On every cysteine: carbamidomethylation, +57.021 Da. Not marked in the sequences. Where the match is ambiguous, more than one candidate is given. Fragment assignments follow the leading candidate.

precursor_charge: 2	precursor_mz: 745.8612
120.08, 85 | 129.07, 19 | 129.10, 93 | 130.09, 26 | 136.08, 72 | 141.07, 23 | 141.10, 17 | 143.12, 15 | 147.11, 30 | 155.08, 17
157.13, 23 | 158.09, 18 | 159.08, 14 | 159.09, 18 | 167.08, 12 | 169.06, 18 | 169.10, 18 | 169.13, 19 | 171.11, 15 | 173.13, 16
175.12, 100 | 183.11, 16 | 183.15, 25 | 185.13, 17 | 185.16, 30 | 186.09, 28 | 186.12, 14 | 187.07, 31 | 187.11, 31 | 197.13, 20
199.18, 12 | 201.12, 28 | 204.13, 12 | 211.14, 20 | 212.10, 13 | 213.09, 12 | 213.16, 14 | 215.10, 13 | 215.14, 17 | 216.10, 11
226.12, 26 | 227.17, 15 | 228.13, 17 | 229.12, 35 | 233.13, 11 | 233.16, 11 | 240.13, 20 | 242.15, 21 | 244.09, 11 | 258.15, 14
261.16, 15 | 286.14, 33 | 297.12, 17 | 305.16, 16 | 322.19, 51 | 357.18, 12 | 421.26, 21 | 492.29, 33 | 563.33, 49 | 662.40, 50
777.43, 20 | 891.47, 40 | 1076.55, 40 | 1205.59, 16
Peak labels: [(175.12, "y1+ +R"), (322.19, "y2+ +F"), (421.26, "y3+ +V"), (492.29, "y4+ +A"), (563.33, "y5+ +A"), (662.40, "y6+ +V"), (777.43, "y7+ +D"), (891.47, "y8+ +N"), (1076.55, "y10+ +GQ"), (1205.59, "y11+ +E"), (187.07, "b2+ +AD"), (286.14, "b3+ +V"), (158.09, "y1-NH3+"), (305.16, "y2-NH3+"), (169.06, "b2-H2O+"), (159.08, "a2+"), (258.15, "a3+"), (242.15, "internal VAA"), (357.18, "internal DVAA"), (120.08, "F immonium")]
Candidate: ADVEGQNDVAAVFR, 99%
Theoretical neutral mass: 1489.7161 Da | Mass error: -5.5 ppm | Bonds covered: 11 of 13 | Residues whose order the peaks leave open: A1-D2, G5-Q6

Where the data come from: Recorded for this sample: organism: wastewater treatment plant microbial community; extract: total protein, tryptic peptides. The protease here was trypsin. MS instrument: Q Exactive Plus | fragmentation: HCD.